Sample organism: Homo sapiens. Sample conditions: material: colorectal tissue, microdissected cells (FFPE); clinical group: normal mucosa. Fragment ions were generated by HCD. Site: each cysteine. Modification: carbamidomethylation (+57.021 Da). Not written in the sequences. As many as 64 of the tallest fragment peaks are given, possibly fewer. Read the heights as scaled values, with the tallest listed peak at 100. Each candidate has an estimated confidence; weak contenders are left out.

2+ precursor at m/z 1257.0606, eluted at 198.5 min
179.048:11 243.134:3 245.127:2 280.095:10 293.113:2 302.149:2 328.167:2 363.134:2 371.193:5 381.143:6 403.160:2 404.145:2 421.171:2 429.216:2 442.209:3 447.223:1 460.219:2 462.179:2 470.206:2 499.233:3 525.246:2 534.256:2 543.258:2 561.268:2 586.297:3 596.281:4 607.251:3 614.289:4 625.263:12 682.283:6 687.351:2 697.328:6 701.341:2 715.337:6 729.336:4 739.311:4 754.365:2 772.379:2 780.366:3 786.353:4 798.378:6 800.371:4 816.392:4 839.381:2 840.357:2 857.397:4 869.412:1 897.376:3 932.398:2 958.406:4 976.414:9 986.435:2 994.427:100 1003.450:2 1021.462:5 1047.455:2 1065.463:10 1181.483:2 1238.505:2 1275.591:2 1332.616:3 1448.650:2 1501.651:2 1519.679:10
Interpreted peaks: 179.048 -> y1, 280.095 -> y2, 381.143 -> y3, 625.263 -> y5, 682.283 -> y6, 739.311 -> y7, 840.357 -> y8, 897.376 -> y9, 994.427 -> y10, 1065.463 -> y11, 1275.591 -> y13, 1332.616 -> y14, 243.134 -> b2, 371.193 -> b3, 534.256 -> b4, 1021.462 -> b9, 1181.483 -> b10, 1238.505 -> b11, 1448.650 -> b13, 1519.679 -> b14, 363.134 -> y3-H2O, 607.251 -> y5-H2O, 976.414 -> y10-H2O, 1047.455 -> y11-H2O, 1003.450 -> b9-H2O, 1501.651 -> b14-H2O, 245.127 -> int PF, 293.113 -> int YE, 302.149 -> int PGF, 403.160 -> int EQY-H2O, 421.171 -> int EQY, 447.223 -> int PFTT, 462.179 -> int PGFC
Proposed peptide: LEQYEGPGFCGPLAPGTGGPFTTC
Probability: 99%
Calculated mass: 2512.1039 Da | Taxon: Homo sapiens | Observed mass: 2512.107 Da